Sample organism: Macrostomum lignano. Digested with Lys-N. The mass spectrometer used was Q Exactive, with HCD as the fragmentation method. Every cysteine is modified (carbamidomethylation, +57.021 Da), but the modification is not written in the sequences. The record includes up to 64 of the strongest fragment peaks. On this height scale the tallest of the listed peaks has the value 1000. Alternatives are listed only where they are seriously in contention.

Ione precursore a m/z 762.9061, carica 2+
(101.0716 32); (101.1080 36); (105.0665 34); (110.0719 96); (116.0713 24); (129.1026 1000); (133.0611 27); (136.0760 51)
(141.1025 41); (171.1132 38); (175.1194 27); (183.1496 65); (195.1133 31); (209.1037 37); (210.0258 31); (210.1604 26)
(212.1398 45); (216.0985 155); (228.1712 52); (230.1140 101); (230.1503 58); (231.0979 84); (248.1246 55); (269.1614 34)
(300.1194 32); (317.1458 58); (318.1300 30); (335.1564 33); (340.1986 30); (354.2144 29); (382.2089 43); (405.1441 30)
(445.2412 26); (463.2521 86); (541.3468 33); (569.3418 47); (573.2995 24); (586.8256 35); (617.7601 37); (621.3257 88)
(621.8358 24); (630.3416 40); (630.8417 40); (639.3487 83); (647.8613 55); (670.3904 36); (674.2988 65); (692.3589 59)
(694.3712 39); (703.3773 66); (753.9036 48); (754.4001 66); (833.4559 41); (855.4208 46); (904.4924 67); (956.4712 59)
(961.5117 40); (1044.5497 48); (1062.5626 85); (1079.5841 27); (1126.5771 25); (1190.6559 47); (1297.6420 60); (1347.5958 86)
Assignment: KVGNGLTYAGTKSQT
Conf.: 99%
PTMs: none
Molecular formula: C65H109N19O23
Theoretical neutral mass: 1523.7944 Da
Precursor error: +2.1 ppm
Share of listed intensity explained: 54%
Bonds covered: 11 of 14
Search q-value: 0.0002
Residues the ladder does not order: K1-V2, G3-N4, G5-L6
What each peak is: 101.0716 Imm-Q, 101.1080 a(1), 136.0760 Imm-Y, 171.1132 int(GL), 210.1604 b(2)-H2O, 212.1398 int(TK-H2O), 216.0985 int(SQ), 228.1712 b(2), 230.1140 y(2)-H2O, 230.1503 int(TK), 231.0979 y(2)-NH3, 248.1246 y(2), 317.1458 y(3)-H2O, 318.1300 y(3)-NH3, 335.1564 y(3), 382.2089 b(4)-NH3, 445.2412 y(4)-H2O, 463.2521 y(4), 541.3468 a(6), 569.3418 b(6), 586.8256 b(12)-H2O²⁺, 621.3257 y(6), 630.3416 b(13)-H2O²⁺, 630.8417 b(13)-H2O²⁺ iso1, 639.3487 b(13)²⁺, 670.3904 b(7), 692.3589 y(7), 694.3712 b(14)-H2O²⁺, 703.3773 b(14)²⁺, 753.9036 precursor-H2O²⁺, 754.4001 precursor-NH3²⁺, 833.4559 b(8), 855.4208 y(8), 904.4924 b(9), 956.4712 y(9), 961.5117 b(10), 1044.5497 b(11)-H2O, 1062.5626 b(11), 1126.5771 y(11), 1190.6559 b(12), 1297.6420 y(13)